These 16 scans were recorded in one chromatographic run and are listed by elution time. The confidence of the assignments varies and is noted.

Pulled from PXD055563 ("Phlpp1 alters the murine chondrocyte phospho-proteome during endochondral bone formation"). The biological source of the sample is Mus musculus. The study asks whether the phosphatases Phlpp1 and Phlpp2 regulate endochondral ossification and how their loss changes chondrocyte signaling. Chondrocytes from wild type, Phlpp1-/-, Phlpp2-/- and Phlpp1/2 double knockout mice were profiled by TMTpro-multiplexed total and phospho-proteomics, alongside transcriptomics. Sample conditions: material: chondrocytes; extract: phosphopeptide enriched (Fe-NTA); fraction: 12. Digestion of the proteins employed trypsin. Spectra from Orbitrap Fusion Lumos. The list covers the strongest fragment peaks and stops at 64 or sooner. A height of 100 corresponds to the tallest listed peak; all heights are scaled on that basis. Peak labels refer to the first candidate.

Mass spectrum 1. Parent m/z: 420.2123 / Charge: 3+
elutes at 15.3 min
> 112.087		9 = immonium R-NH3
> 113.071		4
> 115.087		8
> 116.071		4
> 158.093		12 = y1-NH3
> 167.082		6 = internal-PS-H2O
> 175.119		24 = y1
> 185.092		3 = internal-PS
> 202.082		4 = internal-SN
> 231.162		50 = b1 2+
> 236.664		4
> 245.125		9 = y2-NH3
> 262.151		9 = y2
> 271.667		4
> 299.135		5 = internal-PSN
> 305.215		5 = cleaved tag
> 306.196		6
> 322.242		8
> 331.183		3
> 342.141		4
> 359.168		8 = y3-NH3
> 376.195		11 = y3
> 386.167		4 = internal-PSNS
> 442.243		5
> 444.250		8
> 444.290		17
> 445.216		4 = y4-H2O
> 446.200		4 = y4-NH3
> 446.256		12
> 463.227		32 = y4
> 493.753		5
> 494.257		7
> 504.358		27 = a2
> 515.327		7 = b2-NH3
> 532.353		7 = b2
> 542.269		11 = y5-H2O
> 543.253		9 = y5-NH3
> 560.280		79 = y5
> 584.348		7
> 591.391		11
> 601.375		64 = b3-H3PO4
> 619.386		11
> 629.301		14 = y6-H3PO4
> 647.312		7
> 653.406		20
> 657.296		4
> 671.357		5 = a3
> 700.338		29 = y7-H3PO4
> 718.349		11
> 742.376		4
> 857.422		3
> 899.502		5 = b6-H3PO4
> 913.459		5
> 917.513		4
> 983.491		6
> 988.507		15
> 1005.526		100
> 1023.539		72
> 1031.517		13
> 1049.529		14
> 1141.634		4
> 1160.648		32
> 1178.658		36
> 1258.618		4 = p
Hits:
#1 [TMTpro]-RAS[Phospho]PSNSR	99%

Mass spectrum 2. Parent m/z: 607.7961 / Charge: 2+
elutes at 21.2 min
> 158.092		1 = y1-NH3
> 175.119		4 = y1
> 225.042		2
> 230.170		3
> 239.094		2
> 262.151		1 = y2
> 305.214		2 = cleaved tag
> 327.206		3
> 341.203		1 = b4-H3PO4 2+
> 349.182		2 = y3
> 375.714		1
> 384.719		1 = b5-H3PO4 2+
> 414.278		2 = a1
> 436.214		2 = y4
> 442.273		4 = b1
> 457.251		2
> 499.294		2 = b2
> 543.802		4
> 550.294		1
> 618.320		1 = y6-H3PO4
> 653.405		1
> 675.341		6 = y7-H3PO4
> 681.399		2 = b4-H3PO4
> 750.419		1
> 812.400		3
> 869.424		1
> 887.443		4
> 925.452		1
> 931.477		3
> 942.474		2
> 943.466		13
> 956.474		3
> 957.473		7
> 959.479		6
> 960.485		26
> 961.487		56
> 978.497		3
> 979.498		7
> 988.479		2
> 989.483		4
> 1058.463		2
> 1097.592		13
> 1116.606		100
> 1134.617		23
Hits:
#1 [TMTpro]-HGS[Phospho]LSSSR	90%

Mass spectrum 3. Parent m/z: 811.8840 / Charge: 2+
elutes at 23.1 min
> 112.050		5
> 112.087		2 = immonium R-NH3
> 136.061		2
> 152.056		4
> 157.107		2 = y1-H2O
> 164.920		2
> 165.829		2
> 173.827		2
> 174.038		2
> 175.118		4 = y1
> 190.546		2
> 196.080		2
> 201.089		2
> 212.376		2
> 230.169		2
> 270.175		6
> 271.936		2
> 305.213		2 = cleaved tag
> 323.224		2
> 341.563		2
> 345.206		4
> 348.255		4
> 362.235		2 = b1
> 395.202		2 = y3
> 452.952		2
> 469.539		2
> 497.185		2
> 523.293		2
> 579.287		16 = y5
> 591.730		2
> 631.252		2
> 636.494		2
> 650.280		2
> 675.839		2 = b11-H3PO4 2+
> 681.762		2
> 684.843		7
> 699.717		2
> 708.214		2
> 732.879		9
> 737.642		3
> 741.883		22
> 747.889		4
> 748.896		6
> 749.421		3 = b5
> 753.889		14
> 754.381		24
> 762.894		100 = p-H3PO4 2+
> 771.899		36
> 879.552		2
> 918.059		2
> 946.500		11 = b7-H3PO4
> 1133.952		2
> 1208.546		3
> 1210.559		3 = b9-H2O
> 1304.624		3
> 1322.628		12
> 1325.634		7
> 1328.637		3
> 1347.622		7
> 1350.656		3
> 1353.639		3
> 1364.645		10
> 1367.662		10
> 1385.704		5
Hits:
#1 [TMTpro]-GSGSRQS[Phospho]PSYGR	90%

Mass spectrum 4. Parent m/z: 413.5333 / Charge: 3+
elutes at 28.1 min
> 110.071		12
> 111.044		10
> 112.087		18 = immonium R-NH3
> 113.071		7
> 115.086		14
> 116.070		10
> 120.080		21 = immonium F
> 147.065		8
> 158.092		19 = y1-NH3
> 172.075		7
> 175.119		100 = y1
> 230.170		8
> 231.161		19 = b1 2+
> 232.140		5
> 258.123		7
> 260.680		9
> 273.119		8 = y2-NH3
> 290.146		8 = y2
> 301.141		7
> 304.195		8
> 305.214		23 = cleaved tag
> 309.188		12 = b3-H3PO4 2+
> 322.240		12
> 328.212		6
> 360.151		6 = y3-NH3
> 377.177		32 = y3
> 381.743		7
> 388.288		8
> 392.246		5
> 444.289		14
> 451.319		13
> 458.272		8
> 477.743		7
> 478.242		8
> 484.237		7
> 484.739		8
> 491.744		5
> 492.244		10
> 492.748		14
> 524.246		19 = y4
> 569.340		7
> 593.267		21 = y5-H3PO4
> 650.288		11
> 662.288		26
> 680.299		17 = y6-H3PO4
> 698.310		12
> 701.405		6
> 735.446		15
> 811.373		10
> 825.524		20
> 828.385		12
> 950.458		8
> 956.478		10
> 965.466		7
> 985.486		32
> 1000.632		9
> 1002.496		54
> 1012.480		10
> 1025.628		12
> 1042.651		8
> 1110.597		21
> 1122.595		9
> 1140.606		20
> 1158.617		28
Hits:
#1 [TMTpro]-RSS[Phospho]FSDR	90%
#2 [TMTpro]-RS[Phospho]SFSDR	10%
Too few site-determining ions to place the modification firmly.

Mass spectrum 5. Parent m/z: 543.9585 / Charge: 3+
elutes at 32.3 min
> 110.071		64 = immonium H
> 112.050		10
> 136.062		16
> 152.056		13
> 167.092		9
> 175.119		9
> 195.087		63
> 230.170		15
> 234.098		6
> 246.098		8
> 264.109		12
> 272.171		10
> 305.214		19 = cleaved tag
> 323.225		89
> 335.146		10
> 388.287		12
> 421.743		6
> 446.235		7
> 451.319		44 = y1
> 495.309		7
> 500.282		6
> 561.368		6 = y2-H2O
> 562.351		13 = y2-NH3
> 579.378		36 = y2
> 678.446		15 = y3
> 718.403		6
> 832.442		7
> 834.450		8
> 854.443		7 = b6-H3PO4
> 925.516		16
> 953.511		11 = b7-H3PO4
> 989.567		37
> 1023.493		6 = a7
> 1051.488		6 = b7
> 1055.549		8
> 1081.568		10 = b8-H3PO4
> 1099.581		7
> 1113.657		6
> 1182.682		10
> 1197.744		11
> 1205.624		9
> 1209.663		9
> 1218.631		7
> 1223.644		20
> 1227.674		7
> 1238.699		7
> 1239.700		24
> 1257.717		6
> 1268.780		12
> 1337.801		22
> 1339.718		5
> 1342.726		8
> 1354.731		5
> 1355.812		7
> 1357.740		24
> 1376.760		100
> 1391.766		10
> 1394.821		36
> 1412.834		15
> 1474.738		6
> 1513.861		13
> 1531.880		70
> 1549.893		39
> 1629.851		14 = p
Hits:
#1 [TMTpro]-HGS[Phospho]ASQVQK[TMTpro]	60%
#2 [TMTpro]-HGSAS[Phospho]QVQK[TMTpro]	30%
Too few site-determining ions to place the modification firmly.

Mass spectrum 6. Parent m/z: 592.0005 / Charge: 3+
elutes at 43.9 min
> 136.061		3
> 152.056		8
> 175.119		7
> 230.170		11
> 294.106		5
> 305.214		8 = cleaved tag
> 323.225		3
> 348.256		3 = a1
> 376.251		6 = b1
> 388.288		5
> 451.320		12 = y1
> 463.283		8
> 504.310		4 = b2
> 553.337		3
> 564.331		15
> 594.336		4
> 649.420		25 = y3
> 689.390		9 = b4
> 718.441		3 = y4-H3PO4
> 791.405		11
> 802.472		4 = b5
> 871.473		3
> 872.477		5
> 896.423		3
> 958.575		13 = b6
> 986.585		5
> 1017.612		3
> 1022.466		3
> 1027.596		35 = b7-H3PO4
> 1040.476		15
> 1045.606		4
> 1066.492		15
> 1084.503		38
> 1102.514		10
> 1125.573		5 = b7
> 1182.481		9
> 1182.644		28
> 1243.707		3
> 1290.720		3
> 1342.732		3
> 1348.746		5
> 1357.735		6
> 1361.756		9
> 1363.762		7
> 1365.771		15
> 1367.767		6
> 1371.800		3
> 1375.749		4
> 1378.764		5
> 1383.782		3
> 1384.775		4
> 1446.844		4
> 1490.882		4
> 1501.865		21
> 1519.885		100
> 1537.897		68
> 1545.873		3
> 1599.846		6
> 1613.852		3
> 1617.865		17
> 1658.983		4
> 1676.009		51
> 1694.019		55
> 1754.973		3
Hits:
#1 [TMTpro]-AQGQIRS[Phospho]PTK[TMTpro]	98%

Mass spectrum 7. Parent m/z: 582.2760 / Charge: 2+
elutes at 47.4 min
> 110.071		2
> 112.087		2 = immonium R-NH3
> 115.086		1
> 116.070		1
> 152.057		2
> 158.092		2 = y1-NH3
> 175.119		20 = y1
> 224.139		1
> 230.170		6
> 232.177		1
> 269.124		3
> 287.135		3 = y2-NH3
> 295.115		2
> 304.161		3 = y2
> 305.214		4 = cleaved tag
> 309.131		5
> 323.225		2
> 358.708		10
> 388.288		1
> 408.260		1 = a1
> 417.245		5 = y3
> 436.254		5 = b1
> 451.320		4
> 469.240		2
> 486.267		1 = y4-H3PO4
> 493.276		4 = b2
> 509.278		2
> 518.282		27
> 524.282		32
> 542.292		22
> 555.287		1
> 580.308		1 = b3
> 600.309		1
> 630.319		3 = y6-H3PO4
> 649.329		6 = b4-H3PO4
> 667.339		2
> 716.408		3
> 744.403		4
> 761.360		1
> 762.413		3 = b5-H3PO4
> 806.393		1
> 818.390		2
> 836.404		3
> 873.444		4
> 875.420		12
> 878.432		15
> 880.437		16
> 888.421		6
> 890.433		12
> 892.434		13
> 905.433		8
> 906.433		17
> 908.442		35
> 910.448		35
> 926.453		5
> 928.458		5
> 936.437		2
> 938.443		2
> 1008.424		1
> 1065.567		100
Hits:
#1 [TMTpro]-MGSS[Phospho]IER	80%
#2 [TMTpro]-MGSS[Phospho]LER	10%
The I/L forms fit the peaks equally well.

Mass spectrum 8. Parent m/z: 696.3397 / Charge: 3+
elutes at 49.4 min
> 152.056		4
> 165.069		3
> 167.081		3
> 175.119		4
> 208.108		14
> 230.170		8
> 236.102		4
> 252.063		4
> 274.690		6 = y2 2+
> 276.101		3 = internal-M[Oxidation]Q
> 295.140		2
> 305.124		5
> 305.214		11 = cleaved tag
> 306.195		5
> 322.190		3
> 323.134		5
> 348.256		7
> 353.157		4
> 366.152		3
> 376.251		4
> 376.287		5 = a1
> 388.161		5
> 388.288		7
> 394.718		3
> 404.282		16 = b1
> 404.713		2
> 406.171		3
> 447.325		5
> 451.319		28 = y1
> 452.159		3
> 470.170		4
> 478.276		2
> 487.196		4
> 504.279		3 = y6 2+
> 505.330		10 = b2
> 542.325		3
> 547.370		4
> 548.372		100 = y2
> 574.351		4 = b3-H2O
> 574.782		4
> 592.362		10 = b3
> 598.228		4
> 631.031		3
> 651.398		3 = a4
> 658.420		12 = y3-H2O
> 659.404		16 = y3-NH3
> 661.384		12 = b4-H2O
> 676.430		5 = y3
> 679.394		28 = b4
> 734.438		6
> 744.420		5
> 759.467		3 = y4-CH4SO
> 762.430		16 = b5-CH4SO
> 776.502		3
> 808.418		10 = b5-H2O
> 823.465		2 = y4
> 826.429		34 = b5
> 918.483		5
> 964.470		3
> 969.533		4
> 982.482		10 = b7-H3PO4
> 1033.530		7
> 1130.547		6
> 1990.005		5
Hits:
#1 [TMTpro]-VTSSM[Oxidation]SS[Phospho]PSM[Oxidation]QPK[TMTpro]	90%
#2 [TMTpro]-VTSSM[Oxidation]S[Phospho]SPSM[Oxidation]QPK[TMTpro]	10%
Too few site-determining ions to place the modification firmly.

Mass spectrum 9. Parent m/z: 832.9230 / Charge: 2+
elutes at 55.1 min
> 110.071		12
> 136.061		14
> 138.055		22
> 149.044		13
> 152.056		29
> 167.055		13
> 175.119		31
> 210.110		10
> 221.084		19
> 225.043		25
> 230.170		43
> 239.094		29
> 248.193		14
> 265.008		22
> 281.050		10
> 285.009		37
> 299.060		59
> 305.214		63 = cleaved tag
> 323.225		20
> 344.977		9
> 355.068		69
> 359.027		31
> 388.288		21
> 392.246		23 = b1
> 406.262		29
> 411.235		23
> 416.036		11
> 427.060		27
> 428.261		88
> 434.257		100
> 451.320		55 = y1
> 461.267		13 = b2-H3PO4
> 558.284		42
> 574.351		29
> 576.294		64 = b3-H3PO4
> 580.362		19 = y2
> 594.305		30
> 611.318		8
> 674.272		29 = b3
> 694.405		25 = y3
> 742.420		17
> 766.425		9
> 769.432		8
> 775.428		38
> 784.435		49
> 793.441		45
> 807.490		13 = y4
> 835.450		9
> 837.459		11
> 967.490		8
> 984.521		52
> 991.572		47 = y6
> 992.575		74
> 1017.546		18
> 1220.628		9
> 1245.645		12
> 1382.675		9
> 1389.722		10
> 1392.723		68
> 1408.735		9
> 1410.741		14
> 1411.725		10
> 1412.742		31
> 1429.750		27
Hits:
#1 [TMTpro]-SS[Phospho]DPSLNEK[TMTpro]	98%

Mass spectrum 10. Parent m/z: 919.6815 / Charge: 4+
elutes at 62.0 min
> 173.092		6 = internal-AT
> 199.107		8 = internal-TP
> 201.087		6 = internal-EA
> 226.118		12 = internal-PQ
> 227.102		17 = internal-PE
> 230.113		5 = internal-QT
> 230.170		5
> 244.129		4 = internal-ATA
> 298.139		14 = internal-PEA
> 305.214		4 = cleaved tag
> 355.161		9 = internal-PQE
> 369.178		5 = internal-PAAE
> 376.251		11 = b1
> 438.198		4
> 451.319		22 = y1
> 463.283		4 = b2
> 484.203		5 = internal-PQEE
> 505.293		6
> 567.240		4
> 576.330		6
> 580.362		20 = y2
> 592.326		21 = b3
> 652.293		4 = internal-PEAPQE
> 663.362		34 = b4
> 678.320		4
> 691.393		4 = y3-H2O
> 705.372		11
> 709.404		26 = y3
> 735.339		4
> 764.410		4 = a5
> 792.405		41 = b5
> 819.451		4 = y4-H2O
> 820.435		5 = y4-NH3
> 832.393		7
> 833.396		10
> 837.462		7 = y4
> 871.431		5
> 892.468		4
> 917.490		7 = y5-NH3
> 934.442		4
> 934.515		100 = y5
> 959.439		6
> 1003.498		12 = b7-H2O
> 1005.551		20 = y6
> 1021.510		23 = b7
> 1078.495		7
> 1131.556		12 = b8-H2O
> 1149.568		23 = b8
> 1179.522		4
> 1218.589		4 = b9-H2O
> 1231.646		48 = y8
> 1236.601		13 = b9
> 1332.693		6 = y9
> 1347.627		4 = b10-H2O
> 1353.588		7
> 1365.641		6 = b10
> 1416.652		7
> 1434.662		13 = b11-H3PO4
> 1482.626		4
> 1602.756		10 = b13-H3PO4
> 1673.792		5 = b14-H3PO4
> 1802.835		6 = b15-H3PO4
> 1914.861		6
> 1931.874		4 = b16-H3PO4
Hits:
#1 [TMTpro]-ASEAEQTQSES[Phospho]PAAEEATAATPEAPQEEK[TMTpro]	99%

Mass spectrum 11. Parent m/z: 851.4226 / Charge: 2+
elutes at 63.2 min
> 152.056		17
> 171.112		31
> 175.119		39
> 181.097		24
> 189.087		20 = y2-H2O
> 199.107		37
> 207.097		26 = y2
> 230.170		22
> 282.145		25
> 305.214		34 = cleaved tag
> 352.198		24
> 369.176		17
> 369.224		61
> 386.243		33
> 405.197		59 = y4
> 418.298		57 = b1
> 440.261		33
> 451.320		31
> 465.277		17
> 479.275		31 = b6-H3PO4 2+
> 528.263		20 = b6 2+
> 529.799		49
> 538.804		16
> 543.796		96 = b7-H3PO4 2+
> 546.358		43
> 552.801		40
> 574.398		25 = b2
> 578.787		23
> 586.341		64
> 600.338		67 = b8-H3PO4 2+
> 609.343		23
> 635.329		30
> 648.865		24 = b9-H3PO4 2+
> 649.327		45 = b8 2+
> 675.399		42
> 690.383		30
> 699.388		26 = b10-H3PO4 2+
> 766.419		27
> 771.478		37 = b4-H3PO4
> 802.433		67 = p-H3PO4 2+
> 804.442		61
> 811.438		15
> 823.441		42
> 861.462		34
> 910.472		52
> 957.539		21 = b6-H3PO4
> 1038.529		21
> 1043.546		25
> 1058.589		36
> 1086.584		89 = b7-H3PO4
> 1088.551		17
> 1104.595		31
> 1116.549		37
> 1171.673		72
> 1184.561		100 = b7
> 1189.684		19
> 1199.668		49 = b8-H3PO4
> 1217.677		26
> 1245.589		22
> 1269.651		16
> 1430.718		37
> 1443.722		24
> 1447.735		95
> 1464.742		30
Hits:
#1 [TMTpro]-LRQS[Phospho]GEELPTTS	99%

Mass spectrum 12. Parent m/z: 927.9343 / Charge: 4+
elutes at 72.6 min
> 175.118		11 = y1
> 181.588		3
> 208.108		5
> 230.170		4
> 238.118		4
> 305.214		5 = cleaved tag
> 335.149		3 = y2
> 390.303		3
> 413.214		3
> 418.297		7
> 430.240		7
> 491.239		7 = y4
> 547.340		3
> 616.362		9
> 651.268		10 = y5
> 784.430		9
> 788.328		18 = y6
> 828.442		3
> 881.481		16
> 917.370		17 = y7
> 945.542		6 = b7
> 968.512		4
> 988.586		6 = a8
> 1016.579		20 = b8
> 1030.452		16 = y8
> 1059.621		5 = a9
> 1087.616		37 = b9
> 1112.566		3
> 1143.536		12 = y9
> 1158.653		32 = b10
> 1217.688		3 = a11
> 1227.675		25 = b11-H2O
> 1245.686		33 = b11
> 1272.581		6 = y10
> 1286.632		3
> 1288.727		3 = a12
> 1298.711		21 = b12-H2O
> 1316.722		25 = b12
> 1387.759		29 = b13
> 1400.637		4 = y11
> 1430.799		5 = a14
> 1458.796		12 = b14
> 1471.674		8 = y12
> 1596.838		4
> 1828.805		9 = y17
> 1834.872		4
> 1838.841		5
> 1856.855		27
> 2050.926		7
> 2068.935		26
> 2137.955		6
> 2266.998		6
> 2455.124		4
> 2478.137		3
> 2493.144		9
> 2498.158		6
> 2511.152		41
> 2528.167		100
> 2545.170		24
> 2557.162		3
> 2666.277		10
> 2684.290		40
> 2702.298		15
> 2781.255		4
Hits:
#1 [TMTpro]-RPAASSAAAASAAASS[Phospho]PAGGGGEAQELLEHC[Carbamidomethyl]GVC[Carbamidomethyl]R	75%
#2 [TMTpro]-RPAASSAAAASAAAS[Phospho]SPAGGGGEAQELLEHC[Carbamidomethyl]GVC[Carbamidomethyl]R	25%
Too few site-determining ions to place the modification firmly.

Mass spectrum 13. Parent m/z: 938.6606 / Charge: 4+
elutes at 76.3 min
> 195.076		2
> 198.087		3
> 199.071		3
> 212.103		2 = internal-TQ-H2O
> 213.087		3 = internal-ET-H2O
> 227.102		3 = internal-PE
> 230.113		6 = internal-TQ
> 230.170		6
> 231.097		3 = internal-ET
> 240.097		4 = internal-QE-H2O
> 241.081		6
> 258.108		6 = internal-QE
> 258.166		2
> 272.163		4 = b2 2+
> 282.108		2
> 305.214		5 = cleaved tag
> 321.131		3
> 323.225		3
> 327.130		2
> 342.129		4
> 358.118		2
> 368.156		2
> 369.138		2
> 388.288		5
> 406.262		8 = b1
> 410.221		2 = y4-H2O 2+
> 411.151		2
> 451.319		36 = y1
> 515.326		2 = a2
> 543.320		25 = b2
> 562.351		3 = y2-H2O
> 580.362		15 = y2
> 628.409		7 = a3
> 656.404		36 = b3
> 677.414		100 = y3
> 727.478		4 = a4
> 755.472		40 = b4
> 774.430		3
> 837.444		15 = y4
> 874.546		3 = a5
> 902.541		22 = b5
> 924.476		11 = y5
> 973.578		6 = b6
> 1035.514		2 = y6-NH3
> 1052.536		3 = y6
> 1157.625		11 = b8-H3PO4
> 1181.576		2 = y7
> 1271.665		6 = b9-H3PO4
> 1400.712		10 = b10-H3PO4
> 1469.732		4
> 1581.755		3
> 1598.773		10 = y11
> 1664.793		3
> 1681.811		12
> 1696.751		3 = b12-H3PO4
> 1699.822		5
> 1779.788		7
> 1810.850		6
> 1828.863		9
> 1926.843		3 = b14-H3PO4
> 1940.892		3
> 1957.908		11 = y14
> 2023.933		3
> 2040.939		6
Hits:
#1 [TMTpro]-THIVFAS[Phospho]DNES[Phospho]ETEETSTQEQSC[Carbamidomethyl]PEK[TMTpro]	85%
#2 [TMTpro]-THIVFAS[Phospho]DNESET[Phospho]EETSTQEQSC[Carbamidomethyl]PEK[TMTpro]	10%
Too few site-determining ions to place the modification firmly.

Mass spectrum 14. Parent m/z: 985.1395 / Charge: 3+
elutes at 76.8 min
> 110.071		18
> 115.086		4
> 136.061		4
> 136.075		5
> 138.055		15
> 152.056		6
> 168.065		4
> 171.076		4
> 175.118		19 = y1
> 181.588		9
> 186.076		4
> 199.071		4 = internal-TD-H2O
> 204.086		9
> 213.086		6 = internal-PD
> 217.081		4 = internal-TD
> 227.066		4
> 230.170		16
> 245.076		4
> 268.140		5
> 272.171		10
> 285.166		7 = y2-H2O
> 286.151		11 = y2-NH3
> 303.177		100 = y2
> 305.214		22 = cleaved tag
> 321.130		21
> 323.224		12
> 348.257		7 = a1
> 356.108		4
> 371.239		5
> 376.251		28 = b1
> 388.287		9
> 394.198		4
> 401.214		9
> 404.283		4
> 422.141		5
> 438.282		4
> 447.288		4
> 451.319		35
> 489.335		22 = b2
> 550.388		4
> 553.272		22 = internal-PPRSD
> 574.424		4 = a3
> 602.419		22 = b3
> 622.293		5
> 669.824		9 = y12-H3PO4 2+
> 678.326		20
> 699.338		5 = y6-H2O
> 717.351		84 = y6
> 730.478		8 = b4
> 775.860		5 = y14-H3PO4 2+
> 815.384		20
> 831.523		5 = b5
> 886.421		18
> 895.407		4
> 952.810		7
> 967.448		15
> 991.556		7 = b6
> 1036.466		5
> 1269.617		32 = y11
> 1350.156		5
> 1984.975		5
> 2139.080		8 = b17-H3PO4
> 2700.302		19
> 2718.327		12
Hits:
#1 [TMTpro]-ALIQTC[Carbamidomethyl]LNSPDS[Phospho]PPRSDPTTDQR	95%

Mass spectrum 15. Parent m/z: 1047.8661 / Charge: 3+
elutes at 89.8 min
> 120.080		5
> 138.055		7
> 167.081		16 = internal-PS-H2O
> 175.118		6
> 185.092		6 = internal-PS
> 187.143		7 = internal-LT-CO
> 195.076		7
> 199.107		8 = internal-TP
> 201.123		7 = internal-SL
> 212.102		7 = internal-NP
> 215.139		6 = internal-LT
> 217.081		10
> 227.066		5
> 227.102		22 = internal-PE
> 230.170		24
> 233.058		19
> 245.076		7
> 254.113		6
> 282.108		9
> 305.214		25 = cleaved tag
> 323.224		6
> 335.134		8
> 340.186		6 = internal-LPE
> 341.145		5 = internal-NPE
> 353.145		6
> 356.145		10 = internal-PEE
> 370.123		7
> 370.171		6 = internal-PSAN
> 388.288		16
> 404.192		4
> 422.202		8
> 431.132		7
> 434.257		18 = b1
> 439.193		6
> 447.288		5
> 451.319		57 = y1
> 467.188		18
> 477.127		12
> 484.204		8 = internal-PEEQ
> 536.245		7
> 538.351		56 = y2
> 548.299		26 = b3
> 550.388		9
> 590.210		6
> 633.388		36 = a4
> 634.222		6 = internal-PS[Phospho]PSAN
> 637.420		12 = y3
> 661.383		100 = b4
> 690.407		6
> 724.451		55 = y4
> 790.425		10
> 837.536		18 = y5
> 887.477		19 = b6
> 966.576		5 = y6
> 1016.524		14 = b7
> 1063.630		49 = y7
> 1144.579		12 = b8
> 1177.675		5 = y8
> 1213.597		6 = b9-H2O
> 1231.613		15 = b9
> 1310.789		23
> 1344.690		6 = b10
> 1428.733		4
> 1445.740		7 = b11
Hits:
#1 [TMTpro]-EGGLPEEQSLTPS[Phospho]PSANPEISVSK[TMTpro]	80%
#2 [TMTpro]-EGGLPEEQSLTPSPS[Phospho]ANPEISVSK[TMTpro]	15%
Too few site-determining ions to place the modification firmly.

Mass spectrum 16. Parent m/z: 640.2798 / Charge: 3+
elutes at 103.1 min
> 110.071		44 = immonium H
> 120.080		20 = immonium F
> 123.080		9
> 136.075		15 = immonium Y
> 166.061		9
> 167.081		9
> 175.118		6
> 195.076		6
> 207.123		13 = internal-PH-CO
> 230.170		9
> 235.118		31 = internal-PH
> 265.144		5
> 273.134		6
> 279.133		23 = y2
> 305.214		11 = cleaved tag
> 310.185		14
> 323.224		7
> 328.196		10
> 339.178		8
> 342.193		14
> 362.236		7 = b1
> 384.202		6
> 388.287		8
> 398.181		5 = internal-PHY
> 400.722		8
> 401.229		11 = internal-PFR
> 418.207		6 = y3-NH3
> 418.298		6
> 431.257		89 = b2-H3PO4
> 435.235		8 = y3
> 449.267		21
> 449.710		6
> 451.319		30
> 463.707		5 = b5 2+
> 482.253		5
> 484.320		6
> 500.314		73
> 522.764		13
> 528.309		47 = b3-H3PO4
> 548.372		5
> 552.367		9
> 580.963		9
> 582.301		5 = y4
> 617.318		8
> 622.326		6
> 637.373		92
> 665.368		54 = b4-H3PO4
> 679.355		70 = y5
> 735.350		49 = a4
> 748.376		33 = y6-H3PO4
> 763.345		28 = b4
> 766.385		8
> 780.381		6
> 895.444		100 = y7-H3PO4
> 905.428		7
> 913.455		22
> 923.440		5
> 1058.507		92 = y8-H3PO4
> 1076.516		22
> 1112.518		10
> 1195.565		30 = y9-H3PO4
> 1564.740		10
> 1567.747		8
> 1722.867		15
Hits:
#1 [TMTpro]-GS[Phospho]PHYFS[Phospho]PFRPY	99%